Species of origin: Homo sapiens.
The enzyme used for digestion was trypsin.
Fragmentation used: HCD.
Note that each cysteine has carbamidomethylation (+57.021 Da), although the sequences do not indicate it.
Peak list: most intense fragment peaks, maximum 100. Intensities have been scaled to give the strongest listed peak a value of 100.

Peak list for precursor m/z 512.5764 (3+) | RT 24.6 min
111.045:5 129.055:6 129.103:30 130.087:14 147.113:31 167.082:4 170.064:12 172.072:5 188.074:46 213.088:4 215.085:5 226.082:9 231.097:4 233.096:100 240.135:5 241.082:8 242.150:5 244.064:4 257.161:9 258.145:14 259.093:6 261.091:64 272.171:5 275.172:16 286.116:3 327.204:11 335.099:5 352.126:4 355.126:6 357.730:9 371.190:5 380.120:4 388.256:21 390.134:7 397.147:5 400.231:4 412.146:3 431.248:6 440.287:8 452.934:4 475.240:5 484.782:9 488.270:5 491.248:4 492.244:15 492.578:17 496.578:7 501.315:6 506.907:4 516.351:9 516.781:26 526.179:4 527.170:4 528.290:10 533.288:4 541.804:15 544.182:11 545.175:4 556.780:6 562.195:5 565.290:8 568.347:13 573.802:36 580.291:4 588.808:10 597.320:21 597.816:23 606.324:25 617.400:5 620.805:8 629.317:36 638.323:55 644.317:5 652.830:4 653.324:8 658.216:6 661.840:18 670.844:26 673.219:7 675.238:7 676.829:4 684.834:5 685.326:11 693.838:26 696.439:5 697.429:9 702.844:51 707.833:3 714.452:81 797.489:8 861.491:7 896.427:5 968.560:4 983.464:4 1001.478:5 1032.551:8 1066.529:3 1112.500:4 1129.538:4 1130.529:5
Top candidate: MEENGNM[Oxidation]PTKLQK [confident]
Modifications: oxidation on M7 | Calculated mass: 1534.7120 Da | Explained intensity: 68% | Protein: EP300-interacting inhibitor of differentiation 3 (EID3, Q8N140) | Location: 195-207 | Protein's organism: Homo sapiens | Residues whose order the peaks leave open: none
Annotation: 147.113 y1, 275.172 y2, 388.256 y3, 516.351 y4, 617.400 y5, 714.452 y6, 357.730 y6(2+), 861.491 y7, 431.248 y7(2+), 488.270 y8(2+), 1032.551 y9, 516.781 y9(2+), 573.802 y10(2+), 638.323 y11(2+), 702.844 y12(2+), 261.091 b2, 390.134 b3, 675.238 b6, 129.103 y1-H2O, 130.087 y1-NH3, 257.161 y2-H2O, 258.145 y2-NH3, 696.439 y6-H2O, 697.429 y6-NH3, 797.489 y7-CH4SO, 968.560 y9-CH4SO, 484.782 y9-CH4SO(2+), 541.804 y10-CH4SO(2+), 565.290 y10-NH3(2+), 606.324 y11-CH4SO(2+), 629.317 y11-H2O(2+), 670.844 y12-CH4SO(2+), 693.838 y12-H2O(2+), 658.216 b6-NH3, 233.096 a2, 491.248 precursor-CH4SO(3+), 506.907 precursor-NH3(3+), 172.072 int. NG, 231.097 int. EE-CO, 241.082 int. EE-H2O, 242.150 int. LQ, 259.093 int. EE, 286.116 int. NGN, 327.204 int. PTK, 440.287 int. PTKL, 568.347 int. PTKLQ